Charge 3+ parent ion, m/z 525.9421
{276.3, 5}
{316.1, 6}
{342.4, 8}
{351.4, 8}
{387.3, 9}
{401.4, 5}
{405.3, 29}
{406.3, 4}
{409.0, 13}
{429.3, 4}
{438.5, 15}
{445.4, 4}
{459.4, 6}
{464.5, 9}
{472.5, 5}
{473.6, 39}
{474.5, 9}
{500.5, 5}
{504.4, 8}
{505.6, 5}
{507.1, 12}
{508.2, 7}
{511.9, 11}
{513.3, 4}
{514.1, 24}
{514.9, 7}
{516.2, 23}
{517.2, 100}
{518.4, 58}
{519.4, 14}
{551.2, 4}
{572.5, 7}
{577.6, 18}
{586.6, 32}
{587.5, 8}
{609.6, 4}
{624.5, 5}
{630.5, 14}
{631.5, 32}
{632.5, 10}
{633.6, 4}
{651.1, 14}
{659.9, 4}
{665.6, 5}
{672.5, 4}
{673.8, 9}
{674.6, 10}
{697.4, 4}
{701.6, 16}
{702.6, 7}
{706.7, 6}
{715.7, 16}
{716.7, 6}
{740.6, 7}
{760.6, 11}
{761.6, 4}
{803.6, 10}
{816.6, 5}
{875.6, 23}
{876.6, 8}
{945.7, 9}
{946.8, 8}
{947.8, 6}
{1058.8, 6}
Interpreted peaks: [(276.3, "y2 +EK"), (405.3, "y3 +E"), (631.5, "y5 +LI"), (760.6, "y6 +E"), (875.6, "y7 +D"), (438.5, "y7^2"), (673.8, "y12^2"), (630.5, "b6"), (701.6, "b7 +A"), (351.4, "b7^2"), (816.6, "b8 +D"), (409.0, "b8^2"), (945.7, "b9 +E"), (473.6, "b9^2"), (1058.8, "b10 +L"), (586.6, "b11^2 +I"), (651.1, "b12^2 +E"), (715.7, "b13^2 +E"), (387.3, "y3-18"), (500.5, "y4-18"), (342.4, "b7-18^2"), (464.5, "b9-18^2"), (577.6, "b11-18^2"), (406.3, "y3 M+1"), (632.5, "y5 M+1"), (702.6, "b7 M+1"), (761.6, "y6 M+1"), (876.6, "y7 M+1")]
Peptide: TKLDATADELIEEK
Probability correct: 0.99
Modified residues: none
Chemical formula: C67H114N16O27
Calculated mass: 1574.8039 Da
Precursor error: +0.3 ppm
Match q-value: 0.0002
Neutral mass: 1574.804 Da
Stretches of unproven order: T1-K2, L3-T6

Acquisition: The sample comes from Selaginella moellendorffii. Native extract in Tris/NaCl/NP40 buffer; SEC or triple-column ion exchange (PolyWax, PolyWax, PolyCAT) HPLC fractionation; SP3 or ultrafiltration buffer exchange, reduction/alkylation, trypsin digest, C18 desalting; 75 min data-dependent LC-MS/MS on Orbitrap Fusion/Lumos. Conditions of this sample: run type: fraction series; material: green tissue; extract: native protein extract, size exclusion chromatography; fraction: SEC fraction 23. The digesting enzyme was trypsin. The measurements were made on Orbitrap Fusion Lumos. Fragment tolerance: 0.5 m/z.